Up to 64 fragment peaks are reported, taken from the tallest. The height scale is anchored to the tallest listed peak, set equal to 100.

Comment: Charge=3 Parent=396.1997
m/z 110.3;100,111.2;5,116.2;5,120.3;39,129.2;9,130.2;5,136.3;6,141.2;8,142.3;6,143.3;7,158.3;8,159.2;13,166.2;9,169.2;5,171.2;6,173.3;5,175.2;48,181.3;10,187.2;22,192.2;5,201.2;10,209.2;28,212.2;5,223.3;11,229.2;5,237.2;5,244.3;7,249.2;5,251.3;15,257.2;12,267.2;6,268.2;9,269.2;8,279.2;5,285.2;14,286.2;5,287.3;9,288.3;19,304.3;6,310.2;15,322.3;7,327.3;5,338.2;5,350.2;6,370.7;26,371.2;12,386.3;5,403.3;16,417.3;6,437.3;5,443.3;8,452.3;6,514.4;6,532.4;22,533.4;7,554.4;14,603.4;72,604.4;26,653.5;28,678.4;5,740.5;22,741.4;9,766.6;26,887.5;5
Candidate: LGEFHAEVER (prob. 99%)
Chemical formula: C52H79N15O17 | Theoretical neutral mass: 1185.5778 Da | Precursor error: -0.5 ppm | Intensity explained: 50% | Cleavages seen: 8 of 9 | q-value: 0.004 | Protein: Laminin subunit gamma-1 (LOC409474, A0A7M7MQZ9) | Location: 1383-1392 | Species: Apis mellifera | Measured neutral mass: 1185.577 Da
Labelled peaks: y1 = 175.2; y2 = 304.3; y3 = 403.3; y4 = 532.4; y5 = 603.4; y6 = 740.5; y6^2 = 370.7; y7 = 887.5; b2 = 171.2; y2-17 = 287.3; y3-17 = 386.3; y4-18 = 514.4; a2 = 143.3; imm. H = 110.3; imm. F = 120.3; y4 M+1 = 533.4; y5 M+1 = 604.4; y6 M+1 = 741.4

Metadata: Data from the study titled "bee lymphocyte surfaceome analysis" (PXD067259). The sample is from Apis mellifera. The sample: material: hemocytes; extract: cell-surface tryptic shaving peptides. Proteolysis was carried out with trypsin. Acquisition: HCD on Orbitrap Exploris 240. Fragments were measured at unit resolution, so match them within 0.5 m/z.